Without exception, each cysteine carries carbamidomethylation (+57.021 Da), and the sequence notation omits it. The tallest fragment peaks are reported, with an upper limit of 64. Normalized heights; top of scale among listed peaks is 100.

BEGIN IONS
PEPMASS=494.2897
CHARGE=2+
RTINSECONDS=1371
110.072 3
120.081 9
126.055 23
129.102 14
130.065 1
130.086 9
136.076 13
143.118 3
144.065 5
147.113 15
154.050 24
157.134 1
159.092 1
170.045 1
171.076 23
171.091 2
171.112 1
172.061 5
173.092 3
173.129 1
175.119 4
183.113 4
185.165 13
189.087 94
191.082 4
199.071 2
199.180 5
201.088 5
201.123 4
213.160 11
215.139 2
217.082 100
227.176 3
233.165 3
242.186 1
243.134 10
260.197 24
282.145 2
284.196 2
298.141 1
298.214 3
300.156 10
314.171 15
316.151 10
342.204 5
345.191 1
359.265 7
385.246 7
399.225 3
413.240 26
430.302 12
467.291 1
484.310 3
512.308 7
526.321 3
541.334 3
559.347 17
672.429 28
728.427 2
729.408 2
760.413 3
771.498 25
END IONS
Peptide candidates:
#1 SEVLEAVLK: high, 99%
Molecular formula: C44H78N10O15
Calculated monoisotopic mass: 986.5648 Da
Precursor error: +0.0 ppm
Explained intensity: 73%
Bond coverage: 7 of 8
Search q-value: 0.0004
Precursor neutral mass: 986.565 Da
Peak identities: 129.102 [y(1)-H2O], 130.086 [y(1)-NH3], 143.118 [int(AV-CO)], 147.113 [y(1)], 171.112 [int(AV)], 173.092 [int(EA-CO)], 185.165 [int(VL-CO)], 189.087 [a(2)], 199.071 [b(2)-H2O], 201.088 [int(EA)], 213.160 [int(VL)], 215.139 [int(LE-CO)], 217.082 [b(2)], 242.186 [y(2)-H2O], 243.134 [int(LE)], 260.197 [y(2)], 282.145 [int(EAV-H2O)], 284.196 [int(AVL)], 298.141 [b(3)-H2O], 300.156 [int(EAV)], 314.171 [int(LEA)], 316.151 [b(3)], 342.204 [int(EVL)], 359.265 [y(3)], 413.240 [int(VLEA)], 430.302 [y(4)], 541.334 [y(5)-H2O], 559.347 [y(5)], 672.429 [y(6)], 771.498 [y(7)]

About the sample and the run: Proteolysis: trypsin. Instrument: Q Exactive.